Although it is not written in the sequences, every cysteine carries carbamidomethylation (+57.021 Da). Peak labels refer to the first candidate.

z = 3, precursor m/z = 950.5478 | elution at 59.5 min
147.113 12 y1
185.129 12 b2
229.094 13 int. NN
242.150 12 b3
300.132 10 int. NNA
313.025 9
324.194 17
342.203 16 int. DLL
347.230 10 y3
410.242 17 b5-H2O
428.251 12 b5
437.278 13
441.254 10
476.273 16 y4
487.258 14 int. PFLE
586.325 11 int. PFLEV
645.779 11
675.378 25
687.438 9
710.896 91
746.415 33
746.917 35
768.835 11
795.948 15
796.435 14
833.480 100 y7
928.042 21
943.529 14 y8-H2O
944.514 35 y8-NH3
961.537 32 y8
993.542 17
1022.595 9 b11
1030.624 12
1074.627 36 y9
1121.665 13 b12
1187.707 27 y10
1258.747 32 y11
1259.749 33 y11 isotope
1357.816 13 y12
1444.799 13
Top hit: ALGSVGPVDLLVNNAAVALLQPFLEVTK picked at isotope +1 (prob. 90%)
Theoretical neutral mass: 2847.6110 Da
Matched intensity: 58%
Bonds covered: 14 of 27
Precursor neutral mass: 2848.622 Da (M+1 peak)
Residues the ladder does not order: A1-L2, S4-V5, G6-L11, N13-A16, P22-L24, V26-T27

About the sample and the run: The sample derives from Homo sapiens. Proteolysis: trypsin. Frag. method: HCD.